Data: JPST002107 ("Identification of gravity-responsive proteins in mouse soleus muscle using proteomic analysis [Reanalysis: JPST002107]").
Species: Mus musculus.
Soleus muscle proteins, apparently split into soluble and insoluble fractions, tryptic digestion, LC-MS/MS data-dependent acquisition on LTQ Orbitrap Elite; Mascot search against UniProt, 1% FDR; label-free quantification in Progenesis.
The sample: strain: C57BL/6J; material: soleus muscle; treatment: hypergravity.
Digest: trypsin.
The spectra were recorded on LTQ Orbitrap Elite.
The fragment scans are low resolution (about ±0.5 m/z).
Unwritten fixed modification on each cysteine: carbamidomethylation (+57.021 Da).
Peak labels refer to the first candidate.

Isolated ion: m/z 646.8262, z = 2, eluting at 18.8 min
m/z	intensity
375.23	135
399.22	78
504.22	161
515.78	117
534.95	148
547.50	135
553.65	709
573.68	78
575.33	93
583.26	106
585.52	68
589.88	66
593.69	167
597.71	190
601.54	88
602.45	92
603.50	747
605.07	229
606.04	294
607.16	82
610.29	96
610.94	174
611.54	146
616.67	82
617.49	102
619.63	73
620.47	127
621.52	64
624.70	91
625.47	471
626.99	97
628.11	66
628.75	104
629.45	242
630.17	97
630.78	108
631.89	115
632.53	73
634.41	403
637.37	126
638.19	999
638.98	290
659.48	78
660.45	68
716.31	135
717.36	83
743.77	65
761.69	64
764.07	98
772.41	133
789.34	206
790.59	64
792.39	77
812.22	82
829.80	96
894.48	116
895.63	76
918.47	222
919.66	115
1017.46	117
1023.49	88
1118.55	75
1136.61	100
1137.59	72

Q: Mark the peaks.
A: 375.23 = y3+, 504.22 = y4+, 894.48 = y8+, 1023.49 = y9+, 1136.61 = y10+, 399.22 = b3+, 789.34 = b7+, 918.47 = b8+, 1017.46 = b9+, 772.41 = b7-NH3+, 638.19 = precursor-H2O++, 895.63 = y8+ iso1, 919.66 = b8+ iso1, 1137.59 = y10+ iso1

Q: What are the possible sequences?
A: RLESSSEEVTR
Chance of being right: 0.99
Next best: -

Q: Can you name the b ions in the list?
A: b3, b7, b8 and b9.

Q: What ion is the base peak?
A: m/z 638.19 represents precursor-H2O++, namely the whole peptide after loss of water.

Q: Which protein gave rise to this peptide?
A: Myocilin (Myoc, O70624), residues 155 to 165 (other genes whose proteins hold it: 1).

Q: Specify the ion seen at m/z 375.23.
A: m/z 375.23 is labelled y3+, which refers to the last 3 residues (VTR), charge 1+.